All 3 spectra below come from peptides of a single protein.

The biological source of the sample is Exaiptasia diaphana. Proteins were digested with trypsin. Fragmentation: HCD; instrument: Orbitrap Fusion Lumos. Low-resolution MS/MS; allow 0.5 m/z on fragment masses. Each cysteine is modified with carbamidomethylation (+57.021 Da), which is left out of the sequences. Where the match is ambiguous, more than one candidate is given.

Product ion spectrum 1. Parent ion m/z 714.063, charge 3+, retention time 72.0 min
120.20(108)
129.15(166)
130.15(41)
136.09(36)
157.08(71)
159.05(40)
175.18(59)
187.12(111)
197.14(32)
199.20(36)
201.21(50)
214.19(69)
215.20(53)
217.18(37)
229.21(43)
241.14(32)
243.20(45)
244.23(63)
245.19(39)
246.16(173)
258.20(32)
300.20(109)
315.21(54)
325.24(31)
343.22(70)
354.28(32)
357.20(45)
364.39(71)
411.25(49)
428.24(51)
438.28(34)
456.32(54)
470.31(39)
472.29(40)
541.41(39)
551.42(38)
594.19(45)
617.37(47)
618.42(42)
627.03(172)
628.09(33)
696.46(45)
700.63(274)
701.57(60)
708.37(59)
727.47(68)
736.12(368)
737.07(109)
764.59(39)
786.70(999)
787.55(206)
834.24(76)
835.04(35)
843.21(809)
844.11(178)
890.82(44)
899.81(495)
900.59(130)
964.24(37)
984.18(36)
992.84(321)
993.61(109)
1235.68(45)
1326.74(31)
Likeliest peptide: GVGELLTAFPSILDRVPEAR, 0.99
Marked peaks: y14²⁺ at 786.70, y15²⁺ at 843.21, y16²⁺ at 899.81, y13²⁺ at 736.12, y18²⁺ at 992.84, y12²⁺ at 700.63, y2 at 246.16, y11²⁺ at 627.03, a2 at 129.15, imm(F) at 120.20, y6²⁺ at 364.39, b4 at 343.22, b3 at 214.19, y6 at 727.47, y1 at 175.18, b5 at 456.32, a4 at 315.21, y11-NH3 at 1235.68, y3-H2O at 357.20, y2-NH3 at 229.21, y4 at 472.29, a6 at 541.41, b6-H2O at 551.42, y17²⁺ at 964.24, b5-H2O at 438.28, b4-H2O at 325.24

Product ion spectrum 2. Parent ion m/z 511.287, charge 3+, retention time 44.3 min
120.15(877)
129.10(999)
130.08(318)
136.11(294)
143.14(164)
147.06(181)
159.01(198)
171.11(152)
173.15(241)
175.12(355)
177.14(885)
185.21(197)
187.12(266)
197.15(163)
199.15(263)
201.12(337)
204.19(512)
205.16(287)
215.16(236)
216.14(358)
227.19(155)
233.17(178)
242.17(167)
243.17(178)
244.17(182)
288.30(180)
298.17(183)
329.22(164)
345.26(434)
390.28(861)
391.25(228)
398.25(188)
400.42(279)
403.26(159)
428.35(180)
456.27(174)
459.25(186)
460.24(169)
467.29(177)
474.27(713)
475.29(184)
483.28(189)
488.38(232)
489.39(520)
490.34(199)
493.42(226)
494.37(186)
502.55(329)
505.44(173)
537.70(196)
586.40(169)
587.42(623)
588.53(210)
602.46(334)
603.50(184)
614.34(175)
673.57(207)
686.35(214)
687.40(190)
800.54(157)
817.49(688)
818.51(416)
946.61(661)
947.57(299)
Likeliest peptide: TNELKPYVLEGLR, 0.99
Marked peaks: y4 at 474.27, y8 at 946.61, y5 at 587.42, y3 at 345.26, b2 at 216.14, y1 at 175.12, y8 iso1 at 947.57, imm(Y) at 136.11, b2-NH3 at 199.15, y3²⁺ or b3²⁺ at 173.15, y5 iso1 at 588.53, y4 iso1 at 475.29, y2 at 288.30, y4-H2O at 456.27, p-H2O³⁺ at 505.44, b5 at 586.40

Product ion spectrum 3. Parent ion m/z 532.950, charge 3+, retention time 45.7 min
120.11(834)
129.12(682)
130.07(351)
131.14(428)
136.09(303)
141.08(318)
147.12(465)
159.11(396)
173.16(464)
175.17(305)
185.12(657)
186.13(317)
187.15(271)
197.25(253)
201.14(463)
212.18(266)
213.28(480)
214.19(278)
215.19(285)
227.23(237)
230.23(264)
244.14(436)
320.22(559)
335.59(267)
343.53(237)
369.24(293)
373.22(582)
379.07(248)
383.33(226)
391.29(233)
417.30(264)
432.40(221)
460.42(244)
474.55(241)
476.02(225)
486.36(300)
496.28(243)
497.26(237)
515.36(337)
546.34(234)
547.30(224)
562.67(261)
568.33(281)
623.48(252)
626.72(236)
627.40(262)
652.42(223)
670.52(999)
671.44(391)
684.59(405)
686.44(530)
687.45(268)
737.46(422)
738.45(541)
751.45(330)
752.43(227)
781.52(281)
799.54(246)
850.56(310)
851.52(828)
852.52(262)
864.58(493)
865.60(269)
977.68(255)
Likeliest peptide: GTADGAFLIQHLPEK, 0.99
Marked peaks: imm(F) at 120.11, y1-H2O at 129.12, y3 at 373.22, y7 at 864.58, y1 at 147.12, a2 at 131.14, y12²⁺ at 684.59, b2 at 159.11, y6 at 751.45, b2-H2O at 141.08, y4 at 486.36, y7 iso1 at 865.60, b3-H2O at 212.18, b3 at 230.23, y8 at 977.68, y5 at 623.48, b13-H2O²⁺ at 652.42

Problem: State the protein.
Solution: Uncharacterized protein (A0A913XKJ7).

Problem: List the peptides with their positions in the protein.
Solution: TNELKPYVLEGLR (166-178), GVGELLTAFPSILDRVPEAR (311-330), GTADGAFLIQHLPEK (471-485).

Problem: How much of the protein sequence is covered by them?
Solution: 9% coverage, from 48 of 538 residues.